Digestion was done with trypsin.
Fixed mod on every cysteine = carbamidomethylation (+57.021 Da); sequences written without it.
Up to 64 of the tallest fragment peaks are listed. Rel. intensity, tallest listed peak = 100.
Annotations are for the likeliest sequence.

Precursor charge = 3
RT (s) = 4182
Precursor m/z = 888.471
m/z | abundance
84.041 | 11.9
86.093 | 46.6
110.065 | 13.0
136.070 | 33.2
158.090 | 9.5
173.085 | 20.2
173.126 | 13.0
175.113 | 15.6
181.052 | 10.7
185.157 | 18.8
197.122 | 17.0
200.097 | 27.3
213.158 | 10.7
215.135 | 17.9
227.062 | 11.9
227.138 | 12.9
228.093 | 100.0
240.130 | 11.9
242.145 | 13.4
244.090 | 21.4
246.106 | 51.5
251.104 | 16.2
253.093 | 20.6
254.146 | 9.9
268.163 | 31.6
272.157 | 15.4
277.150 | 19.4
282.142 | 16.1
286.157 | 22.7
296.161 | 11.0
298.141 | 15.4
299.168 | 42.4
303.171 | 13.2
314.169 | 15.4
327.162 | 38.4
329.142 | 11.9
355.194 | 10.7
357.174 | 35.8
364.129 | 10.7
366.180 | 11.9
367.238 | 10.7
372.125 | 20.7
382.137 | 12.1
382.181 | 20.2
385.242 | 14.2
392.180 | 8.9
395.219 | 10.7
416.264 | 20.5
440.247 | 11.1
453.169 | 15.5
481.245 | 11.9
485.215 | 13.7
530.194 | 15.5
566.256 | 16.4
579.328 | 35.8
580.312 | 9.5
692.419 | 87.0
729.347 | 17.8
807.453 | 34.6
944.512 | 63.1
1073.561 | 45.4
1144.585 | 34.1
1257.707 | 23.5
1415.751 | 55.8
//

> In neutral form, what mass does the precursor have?
2662.391 Da, which is the difference m/z − 1.00728 multiplied by 3.

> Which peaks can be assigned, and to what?
175.11	y1
303.17	y3
416.26	y4
579.33	y5
692.42	y6
807.45	y7
944.51	y8
1073.56	y9
1144.59	y10
1257.71	y11
1415.75	y13
246.11	b3
158.09	y1-NH3
286.16	y3-NH3
395.22	y7-H2O++
228.09	b3-H2O
327.16	b4-H2O
440.25	b5-H2O
253.09	int HD
364.13	int EHD-H2O
366.18	int HDI
382.14	int EHD
392.18	int DIY

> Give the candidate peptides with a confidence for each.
{"SGTVLTAVLQDYGTLAEHDIYIAGR": 0.99}